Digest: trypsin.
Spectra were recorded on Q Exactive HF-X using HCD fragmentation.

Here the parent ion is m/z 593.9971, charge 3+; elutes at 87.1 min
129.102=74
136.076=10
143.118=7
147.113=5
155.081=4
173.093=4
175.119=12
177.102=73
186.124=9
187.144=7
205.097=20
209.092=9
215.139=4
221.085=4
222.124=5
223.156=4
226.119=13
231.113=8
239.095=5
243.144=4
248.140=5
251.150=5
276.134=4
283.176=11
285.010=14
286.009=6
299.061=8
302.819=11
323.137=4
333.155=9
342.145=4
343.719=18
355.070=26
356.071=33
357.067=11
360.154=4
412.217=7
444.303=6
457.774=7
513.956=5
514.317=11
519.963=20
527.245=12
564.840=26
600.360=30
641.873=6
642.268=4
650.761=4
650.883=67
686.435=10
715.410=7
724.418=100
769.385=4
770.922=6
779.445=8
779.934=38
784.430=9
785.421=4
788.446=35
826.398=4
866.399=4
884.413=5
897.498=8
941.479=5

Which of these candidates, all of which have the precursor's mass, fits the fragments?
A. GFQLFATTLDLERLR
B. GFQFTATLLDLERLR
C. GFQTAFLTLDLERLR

The answer is B. Matched b and y ions per candidate: 9 for A, 13 for B and 10 for C.

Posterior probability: 0.99
Fragment assignments:
m/z 155.08: TA-H2O internal
m/z 173.09: TA internal
m/z 175.12: y1
m/z 177.10: a2
m/z 187.14: TL-CO internal
m/z 205.10: b2
m/z 215.14: TL internal
m/z 248.14: FQ-CO internal
m/z 276.13: FQ internal
m/z 333.16: b3
m/z 343.72: y5²⁺
m/z 444.30: y3
m/z 457.77: y7²⁺
m/z 514.32: y8²⁺
m/z 564.84: y9²⁺
m/z 600.36: y10²⁺
m/z 641.87: y11-H2O²⁺
m/z 650.88: y11²⁺
m/z 686.44: y5
m/z 715.41: y12-H2O²⁺
m/z 724.42: y12²⁺
m/z 779.45: y13-H2O²⁺
m/z 779.93: y13-NH3²⁺
m/z 784.43: y6-NH3
m/z 788.45: y13²⁺